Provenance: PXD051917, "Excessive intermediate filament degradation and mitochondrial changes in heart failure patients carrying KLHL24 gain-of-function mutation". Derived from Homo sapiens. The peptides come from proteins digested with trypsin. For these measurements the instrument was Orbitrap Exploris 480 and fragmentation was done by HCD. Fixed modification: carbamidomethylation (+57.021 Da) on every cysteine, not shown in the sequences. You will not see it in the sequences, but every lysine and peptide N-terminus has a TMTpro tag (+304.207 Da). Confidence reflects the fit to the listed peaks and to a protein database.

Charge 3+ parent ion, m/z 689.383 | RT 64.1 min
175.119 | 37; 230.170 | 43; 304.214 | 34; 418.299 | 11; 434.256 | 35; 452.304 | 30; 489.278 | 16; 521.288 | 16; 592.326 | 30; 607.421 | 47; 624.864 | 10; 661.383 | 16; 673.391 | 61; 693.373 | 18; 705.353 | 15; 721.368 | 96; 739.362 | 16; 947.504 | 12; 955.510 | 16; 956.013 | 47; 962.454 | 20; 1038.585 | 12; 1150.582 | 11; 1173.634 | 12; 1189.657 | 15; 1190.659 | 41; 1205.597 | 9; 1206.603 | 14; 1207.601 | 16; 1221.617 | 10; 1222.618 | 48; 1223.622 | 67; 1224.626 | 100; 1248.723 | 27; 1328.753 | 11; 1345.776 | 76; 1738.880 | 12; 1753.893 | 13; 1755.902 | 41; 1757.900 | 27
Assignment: ESAEPPLTQSDKR
Match confidence: 0.99
Modified residues: only the fixed ones | Molecular formula: C76[13C]14H150N20[15N]4O30 | Bonds covered: 8 of 12 | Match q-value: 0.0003 | Source protein: Alpha-protein kinase 2 (ALPK2, Q86TB3) | Taxon: Homo sapiens | Neutral mass: 2065.127 Da | Residues the ladder does not order: P6-L7, T8-D11
Ions assigned:
ion	m/z
y1	175.119
y2^2	304.214
b1	434.256
b2	521.288
b3	592.326
y2	607.421
y8^2	624.864
y9^2	673.391
a4	693.373
b4	721.368
y6	1038.585
y8	1248.723
y9-NH3	1328.753
y9	1345.776